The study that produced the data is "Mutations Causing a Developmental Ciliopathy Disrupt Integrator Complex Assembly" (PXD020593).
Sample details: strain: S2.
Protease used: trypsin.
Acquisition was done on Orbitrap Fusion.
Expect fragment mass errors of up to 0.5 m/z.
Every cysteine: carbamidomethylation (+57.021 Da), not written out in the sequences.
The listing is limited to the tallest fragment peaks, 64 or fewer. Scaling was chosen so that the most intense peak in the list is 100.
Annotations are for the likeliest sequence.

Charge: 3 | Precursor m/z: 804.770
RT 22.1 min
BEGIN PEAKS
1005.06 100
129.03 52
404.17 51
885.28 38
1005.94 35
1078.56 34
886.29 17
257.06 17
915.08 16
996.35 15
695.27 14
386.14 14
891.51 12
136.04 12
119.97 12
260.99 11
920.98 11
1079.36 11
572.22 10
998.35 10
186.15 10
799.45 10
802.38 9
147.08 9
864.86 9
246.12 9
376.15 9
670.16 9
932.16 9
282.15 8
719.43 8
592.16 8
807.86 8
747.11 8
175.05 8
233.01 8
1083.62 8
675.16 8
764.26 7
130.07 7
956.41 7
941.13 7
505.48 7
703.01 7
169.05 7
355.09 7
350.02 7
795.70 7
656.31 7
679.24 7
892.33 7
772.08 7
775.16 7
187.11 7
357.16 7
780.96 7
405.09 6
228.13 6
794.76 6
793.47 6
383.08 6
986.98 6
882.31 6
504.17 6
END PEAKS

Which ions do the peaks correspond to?
y1+ = 147.08, y2+ = 246.12, y4+ = 504.17, y7+ = 802.38, y13++ = 764.26, y14++ = 807.86, y15++ = 864.86, y16++ = 920.98, y17++ = 956.41, y18++ = 1005.06, y19++ = 1078.56, y19+++ = 719.43, b3+ = 257.06, b4+ = 404.17, b6+ = 572.22, b9+ = 885.28, y2-H2O+ = 228.13, y3-H2O+ = 357.16, b4-H2O+ = 386.14, a4+ = 376.15, b2+ or y1-H2O+ = 129.03, imm F = 119.97, b4+ isotope = 405.09, b9+ isotope = 886.29

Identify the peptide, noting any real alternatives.
AGKFPALLSHQESMIGKIEEVK
Certainty: 99%
Not ruled out: none in contention

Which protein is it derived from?
Large ribosomal subunit protein uL1 (RpL10Ab, Q9VTP4, Drosophila melanogaster), residues 131 to 152.

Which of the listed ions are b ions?
b3, b4, b6 and b9.

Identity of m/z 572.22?
What appears at m/z 572.22 is b6+, namely the first 6 residues (AGKFPA), charge 1+.

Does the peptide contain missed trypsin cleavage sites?
2, after K3 and K17.